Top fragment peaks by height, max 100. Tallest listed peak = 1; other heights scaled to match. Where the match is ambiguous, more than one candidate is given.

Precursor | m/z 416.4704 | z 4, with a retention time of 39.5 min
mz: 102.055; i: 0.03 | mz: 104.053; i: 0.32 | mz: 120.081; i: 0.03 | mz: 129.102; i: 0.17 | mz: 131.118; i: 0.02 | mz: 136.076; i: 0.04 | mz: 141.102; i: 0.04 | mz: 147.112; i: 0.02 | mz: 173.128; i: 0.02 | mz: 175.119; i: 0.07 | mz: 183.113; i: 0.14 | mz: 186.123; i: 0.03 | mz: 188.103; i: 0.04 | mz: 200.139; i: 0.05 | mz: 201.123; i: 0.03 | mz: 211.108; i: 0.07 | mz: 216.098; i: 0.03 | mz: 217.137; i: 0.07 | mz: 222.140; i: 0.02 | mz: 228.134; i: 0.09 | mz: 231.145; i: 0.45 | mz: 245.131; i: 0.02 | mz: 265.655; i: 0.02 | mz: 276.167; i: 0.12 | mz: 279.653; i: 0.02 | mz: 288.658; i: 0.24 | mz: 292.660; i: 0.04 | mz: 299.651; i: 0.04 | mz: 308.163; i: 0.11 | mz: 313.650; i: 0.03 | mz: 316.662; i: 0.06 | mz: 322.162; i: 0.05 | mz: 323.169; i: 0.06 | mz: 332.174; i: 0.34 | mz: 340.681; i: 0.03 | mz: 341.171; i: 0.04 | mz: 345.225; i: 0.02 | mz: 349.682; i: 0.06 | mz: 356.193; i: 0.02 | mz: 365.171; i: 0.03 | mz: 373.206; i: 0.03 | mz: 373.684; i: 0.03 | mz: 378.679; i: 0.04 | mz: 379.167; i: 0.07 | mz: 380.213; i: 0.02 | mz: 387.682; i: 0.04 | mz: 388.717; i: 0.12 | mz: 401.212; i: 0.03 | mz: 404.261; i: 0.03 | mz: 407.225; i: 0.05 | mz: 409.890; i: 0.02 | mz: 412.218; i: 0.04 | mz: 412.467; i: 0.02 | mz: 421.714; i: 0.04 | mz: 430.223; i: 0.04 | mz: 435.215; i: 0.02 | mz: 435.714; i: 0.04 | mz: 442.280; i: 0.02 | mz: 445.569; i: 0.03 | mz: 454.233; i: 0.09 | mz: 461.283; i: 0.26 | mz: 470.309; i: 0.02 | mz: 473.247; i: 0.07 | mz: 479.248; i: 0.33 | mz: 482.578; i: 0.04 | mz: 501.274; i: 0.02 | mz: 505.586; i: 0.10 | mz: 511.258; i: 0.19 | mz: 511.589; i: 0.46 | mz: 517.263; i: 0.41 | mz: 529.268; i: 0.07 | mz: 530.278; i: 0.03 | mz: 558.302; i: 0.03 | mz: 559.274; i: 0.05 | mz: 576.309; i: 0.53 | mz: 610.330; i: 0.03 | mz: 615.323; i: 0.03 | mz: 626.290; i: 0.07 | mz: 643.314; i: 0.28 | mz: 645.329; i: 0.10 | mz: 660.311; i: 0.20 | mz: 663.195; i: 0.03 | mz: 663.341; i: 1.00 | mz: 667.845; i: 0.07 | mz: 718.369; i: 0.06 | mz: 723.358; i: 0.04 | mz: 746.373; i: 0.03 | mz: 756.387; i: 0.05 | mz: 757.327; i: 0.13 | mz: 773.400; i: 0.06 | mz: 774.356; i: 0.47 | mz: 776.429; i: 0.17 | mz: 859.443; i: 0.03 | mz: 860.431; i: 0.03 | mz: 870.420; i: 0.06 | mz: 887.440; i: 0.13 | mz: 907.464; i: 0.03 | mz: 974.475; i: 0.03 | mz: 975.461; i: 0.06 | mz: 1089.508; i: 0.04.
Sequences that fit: {"INTDRGVMLSDGKTR": "99%"}
Calculated monoisotopic mass: 1661.8519 Da; Precursor mass error: +0.4 ppm; Bonds covered: 12 of 14; Observed mass: 1661.852 Da; Order taken from the database: R5-V7
Interpreted peaks:
- imm. M, 104.053
- int LS-CO, 173.128
- y1, 175.119
- int LS-H2O, 183.113
- int GK, 186.123
- int NT-CO, 188.103
- a2, 200.139
- int LS, 201.123
- b2-NH3, 211.108
- int NT, 216.098
- int ML-CO, 217.137
- y4-H2O^2, 222.140
- b2, 228.134
- y4^2, 231.145
- int ML, 245.131
- y2, 276.167
- y5-H2O^2, 279.653
- y5^2, 288.658
- y6-H2O^2, 323.169
- y6^2, 332.174
- y7^2, 388.717
- y3, 404.261
- y11^3, 407.225
- prec-NH3^4, 412.218
- prec-NH3^4 isotope, 412.467
- b8-H2O^2, 435.215
- b8-NH3^2, 435.714
- y12^3, 445.569
- y8^2, 454.233
- y4, 461.283
- y13^3, 479.248
- y14^3, 517.263
- y5-H2O, 558.302
- y5, 576.309
- y11^2, 610.330
- y6-H2O, 645.329
- y6, 663.341
- y12^2, 667.845
- y13^2, 718.369
- y7, 776.429
- a8, 859.443
- b8-NH3, 870.420
- b8, 887.440
- y8, 907.464

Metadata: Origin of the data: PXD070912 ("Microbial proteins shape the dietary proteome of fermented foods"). Metaproteomic survey of 17 fermented foods, each analysed in triplicate, to measure how much microbial protein contributes to the food proteome. This subset holds three tempeh runs. Enzyme used for proteolysis: trypsin. The instrument was Orbitrap Exploris 480, and the fragmentation method was HCD.